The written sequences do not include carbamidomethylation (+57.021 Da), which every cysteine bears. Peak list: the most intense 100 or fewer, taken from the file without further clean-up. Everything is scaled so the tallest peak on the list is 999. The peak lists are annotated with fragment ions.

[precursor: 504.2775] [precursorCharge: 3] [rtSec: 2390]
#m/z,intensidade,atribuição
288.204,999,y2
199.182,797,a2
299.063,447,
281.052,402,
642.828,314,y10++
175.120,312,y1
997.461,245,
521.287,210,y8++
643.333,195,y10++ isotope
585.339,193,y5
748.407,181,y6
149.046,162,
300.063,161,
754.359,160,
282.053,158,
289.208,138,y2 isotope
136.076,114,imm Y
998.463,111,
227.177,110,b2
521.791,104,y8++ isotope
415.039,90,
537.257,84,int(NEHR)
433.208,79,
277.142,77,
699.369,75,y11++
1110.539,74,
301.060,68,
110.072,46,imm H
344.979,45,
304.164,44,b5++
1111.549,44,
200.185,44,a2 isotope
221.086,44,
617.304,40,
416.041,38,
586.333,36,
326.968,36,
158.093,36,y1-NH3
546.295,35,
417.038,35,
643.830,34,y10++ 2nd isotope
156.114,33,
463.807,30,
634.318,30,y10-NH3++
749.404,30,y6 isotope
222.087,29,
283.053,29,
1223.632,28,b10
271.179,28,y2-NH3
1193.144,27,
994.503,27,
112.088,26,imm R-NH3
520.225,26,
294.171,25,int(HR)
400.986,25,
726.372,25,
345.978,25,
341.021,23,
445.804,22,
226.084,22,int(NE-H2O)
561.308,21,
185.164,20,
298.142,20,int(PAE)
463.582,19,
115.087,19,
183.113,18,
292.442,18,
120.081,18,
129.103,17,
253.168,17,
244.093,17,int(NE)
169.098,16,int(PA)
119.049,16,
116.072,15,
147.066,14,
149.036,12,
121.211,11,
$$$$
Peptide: LINEHRYPAEIR (99%)
Modified residues: none; Precursor mass error: +3.6 ppm; Cleavages seen: 8 of 11; Protein: 5'-nucleotidase domain-containing protein 3 (NT5DC3, Q86UY8); Observed mass: 1509.811 Da; Order not shown by the fragments: N3-E4, P8-E10

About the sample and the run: The sample was taken from Homo sapiens. MS2 fragmentation method: HCD.